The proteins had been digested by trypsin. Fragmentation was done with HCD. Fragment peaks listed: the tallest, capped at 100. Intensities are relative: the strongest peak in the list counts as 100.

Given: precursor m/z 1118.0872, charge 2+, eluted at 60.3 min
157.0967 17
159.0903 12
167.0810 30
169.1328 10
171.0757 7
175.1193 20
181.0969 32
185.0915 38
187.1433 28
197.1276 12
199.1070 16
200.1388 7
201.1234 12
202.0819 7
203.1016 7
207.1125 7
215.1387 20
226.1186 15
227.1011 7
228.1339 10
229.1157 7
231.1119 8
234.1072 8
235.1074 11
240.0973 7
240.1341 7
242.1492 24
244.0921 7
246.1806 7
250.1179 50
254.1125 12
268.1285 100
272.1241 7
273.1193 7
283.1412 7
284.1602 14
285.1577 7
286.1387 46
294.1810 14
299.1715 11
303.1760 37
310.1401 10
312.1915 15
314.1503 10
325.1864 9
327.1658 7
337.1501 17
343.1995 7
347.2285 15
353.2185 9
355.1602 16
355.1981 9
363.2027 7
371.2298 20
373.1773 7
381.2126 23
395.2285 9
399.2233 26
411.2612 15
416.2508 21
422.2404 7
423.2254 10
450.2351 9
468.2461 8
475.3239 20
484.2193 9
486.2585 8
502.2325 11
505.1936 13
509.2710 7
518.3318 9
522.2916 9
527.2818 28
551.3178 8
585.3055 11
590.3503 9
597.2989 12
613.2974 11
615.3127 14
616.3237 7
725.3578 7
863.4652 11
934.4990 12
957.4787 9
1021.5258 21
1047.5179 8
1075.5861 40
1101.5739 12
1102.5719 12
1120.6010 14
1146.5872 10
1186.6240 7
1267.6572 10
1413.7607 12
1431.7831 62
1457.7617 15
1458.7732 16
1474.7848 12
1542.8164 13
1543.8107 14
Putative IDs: none found